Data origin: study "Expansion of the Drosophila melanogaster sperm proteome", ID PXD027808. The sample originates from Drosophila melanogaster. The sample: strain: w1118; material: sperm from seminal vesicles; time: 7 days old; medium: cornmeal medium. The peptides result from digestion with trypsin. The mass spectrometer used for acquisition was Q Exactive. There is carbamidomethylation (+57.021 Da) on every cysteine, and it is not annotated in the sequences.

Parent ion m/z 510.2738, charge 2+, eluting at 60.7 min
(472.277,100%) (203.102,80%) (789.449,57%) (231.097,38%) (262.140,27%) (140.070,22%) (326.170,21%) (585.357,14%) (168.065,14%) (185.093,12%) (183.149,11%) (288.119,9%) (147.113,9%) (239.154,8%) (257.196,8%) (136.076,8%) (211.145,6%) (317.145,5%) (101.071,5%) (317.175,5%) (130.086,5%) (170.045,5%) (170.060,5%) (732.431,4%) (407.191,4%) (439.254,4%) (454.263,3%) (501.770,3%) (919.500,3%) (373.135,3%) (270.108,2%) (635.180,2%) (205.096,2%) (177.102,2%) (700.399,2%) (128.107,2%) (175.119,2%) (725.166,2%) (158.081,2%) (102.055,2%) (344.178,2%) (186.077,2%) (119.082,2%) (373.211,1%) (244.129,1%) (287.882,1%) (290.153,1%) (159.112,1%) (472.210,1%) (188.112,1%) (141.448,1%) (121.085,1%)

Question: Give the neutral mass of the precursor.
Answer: 1018.533 Da, calculated as (m/z − 1.00728) × 2.

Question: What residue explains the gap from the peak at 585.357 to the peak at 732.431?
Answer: That is a gap of 147.074, so it matches phenylalanine (F) (residue mass 147.068).

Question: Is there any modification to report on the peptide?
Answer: Negative.

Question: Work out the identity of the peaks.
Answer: y_1 147.11; y_2 262.14; y_4 472.28; y_5 585.36; y_6 732.43; y_7 789.45; b_2 231.10; b_3 288.12; y_1-NH3 130.09; y_2-H2O 244.13; y_4-H2O 454.26; b_3-H2O 270.11; a_2 203.10; int GF-CO 177.10; int LP-CO 183.15; int GF 205.10; int LP 211.15; int PID 326.17; int LPID 439.25; immonium E 102.06

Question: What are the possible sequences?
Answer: TEGFLPIDK, probability 99%

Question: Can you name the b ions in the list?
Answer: b2 and b3.

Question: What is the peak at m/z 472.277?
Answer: m/z 472.277 is assigned as y_4, that is, the last 4 residues (PIDK), charge 1+.